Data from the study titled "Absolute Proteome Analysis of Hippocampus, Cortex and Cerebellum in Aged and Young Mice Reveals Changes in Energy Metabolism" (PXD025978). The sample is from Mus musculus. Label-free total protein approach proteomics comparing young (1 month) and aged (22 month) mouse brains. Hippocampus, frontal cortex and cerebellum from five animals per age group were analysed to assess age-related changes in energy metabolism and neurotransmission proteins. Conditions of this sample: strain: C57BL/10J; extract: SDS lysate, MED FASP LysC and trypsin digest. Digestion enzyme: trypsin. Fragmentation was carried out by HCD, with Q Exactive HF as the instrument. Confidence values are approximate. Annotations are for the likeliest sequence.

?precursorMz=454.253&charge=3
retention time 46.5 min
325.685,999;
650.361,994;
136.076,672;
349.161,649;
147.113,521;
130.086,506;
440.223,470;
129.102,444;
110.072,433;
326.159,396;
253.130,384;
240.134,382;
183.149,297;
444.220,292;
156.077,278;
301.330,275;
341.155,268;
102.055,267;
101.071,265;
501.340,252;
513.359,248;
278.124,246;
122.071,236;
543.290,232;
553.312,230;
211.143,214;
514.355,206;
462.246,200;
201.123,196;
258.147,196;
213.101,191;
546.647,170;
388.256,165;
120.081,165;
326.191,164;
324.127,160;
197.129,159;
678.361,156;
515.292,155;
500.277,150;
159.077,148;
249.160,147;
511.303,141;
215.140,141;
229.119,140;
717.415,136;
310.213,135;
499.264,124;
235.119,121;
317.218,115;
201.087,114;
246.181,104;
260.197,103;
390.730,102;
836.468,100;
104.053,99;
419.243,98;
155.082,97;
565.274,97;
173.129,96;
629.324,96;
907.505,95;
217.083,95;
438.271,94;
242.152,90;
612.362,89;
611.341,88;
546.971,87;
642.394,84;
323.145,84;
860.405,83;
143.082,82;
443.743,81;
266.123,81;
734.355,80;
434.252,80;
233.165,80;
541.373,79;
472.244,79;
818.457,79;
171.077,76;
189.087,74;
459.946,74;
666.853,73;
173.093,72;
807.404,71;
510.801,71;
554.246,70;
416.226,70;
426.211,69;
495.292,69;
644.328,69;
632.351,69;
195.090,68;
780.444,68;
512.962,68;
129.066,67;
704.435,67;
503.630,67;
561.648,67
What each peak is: y1 at 147.113, y2 at 246.181, y3 at 317.218, y4 at 388.256, y5 at 501.340, y7 at 717.415, y8 at 818.457, b4 at 444.220, b5 at 543.290, b8 at 860.405, y1-H2O at 129.102, y1-NH3 at 130.086, b4-H2O at 426.211, a4 at 416.226, a5 at 515.292, Imm-E at 102.055
Rank 1: ARDTVTSELAAVK
Certainty: 0.90
Alternative assignments: none
Theoretical neutral mass: 1359.7358 Da; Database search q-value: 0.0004; Protein match: Mitogen-activated protein kinase kinase kinase kinase 2 (Map4k2, Q61161); Protein positions: 33-45; Taxon: Mus musculus